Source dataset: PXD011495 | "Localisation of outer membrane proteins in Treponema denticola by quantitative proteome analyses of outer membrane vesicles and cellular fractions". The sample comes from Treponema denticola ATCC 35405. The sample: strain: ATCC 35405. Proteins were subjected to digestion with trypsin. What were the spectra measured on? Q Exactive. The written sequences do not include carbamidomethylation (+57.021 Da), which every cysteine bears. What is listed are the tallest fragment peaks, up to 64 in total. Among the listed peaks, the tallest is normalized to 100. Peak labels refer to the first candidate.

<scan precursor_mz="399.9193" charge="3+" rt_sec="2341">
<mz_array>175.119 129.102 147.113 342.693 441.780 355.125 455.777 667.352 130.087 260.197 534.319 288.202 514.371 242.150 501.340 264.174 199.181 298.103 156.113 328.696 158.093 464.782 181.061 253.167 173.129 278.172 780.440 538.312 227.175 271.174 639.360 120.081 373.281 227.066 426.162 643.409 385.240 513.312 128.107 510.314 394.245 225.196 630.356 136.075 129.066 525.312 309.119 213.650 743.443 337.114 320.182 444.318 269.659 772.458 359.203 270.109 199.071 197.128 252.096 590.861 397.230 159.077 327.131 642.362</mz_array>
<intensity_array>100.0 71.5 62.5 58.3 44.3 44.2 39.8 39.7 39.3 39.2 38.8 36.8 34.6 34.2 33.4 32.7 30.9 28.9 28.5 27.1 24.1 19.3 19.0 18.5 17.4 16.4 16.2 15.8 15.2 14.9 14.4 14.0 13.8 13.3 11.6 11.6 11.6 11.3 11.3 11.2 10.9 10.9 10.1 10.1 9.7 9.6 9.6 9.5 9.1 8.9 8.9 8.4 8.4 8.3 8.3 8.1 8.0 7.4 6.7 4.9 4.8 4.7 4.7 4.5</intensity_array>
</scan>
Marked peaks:
y1-NH3 158.093
y1 175.119
b3++ 213.650
b2-NH3 253.167
b4-NH3++ 269.659
y2-NH3 271.174
b4++ 278.172
y2 288.202
b5++ 342.693
precursor-NH3+++ 394.245
b7++ 455.777
y7++ 464.782
y4 514.371
y8-NH3++ 534.319
b4-NH3 538.312
y5 643.409
b5-NH3 667.352
y6 772.458
b6-NH3 780.440
Peptide call: IRREELLIR 99%
Formula: C52H96N18O14 | Calculated mass: 1196.7353 Da | Intensity explained: 38% | Cleavages seen: 6 of 8 | From protein: RNA-binding protein KhpB (khpB, Q73JM2) | Position in protein: 169-177 | Species: Treponema denticola | Residues whose order the peaks leave open: I1-R2